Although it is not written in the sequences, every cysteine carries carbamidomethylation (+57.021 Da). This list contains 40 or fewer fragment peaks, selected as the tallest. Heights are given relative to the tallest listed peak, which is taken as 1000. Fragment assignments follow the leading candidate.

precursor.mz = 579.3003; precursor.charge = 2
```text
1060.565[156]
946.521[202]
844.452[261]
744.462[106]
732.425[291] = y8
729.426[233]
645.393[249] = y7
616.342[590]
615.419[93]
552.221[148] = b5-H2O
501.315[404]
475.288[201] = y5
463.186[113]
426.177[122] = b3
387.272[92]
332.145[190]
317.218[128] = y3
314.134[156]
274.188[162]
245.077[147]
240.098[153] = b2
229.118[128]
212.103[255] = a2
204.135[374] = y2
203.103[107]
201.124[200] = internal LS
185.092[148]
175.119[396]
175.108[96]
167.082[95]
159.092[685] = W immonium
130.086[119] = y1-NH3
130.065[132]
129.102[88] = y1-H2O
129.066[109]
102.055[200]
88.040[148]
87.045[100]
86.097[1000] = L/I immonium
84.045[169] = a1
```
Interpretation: [Gln->pyro-Glu]-QQWSGLSAIGK
Match probability: 99%
Mods: cyclisation to pyroglutamate on the N-terminus; Chemical formula: C52H80N14O16; Calculated mass: 1156.5877 Da; Mass error: -1.4 ppm; Cleavages seen: 6 of 10; Protein's organism: Synechocystis sp.; Order not shown by the fragments: Q1-Q2, G5-L6, S7-A8, G10-K11

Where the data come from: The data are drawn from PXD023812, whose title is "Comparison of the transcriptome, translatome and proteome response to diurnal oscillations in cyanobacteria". Species: Synechocystis sp. PCC 6803 substr. GT-I. The sample: strain: PCC 6803 substrain GT-I; material: cells; medium: BG-11; setting: turbidostat photobioreactor, artificial day-night light regime, 7% CO2. Protease for the digest: trypsin. Instrument = Q Exactive HF; fragmentation = HCD.